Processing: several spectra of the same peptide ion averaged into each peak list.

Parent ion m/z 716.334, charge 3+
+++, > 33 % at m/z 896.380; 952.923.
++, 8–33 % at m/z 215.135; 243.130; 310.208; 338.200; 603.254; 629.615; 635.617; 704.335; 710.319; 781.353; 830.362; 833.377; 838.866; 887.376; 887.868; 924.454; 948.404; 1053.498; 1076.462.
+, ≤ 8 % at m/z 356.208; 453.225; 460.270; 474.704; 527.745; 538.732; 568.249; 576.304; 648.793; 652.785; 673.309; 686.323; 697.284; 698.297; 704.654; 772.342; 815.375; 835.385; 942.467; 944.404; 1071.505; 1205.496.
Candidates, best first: {"ELIDDEKVEQDEEDEALK": "99%"}
Mods: none
Chemical formula: C89H143N21O40
Bond coverage: 12 of 17
Residues whose order the peaks leave open: E6-K7, E13-D14, E15-K18
Marked peaks:
- 896.380: y15^2+
- 952.923: y16^2+
- 948.404: y8
- 838.866: y14^2+
- 704.335: y6
- 635.617: y16^3+
- 833.377: y7
- 887.868: y15-NH3^2+
- 924.454: b8-H2O
- 710.319: precursor-H2O^3+
- 215.135: a2
- 781.353: y13^2+
- 1076.462: y9
- 338.200: b3-H2O
- 830.362: y14-NH3^2+
- 1053.498: b9-H2O
- 243.130: b2
- 603.254: y10^2+
- 887.376: y15-H2O^2+
- 538.732: y9^2+
- 568.249: b5-H2O
- 453.225: b4-H2O
- 772.342: y13-H2O^2+
- 356.208: b3
- 673.309: y17^3+
- 460.270: y4
- 527.745: b9-NH3^2+
- 1205.496: y10
- 1071.505: b9
- 652.785: y11^2+
- 474.704: y8^2+
- 942.467: b8
- 648.793: b11-H2O^2+
- 815.375: y7-H2O
- 686.323: y6-H2O

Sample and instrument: Source organism: Zea mays. Fragmentation used: CID.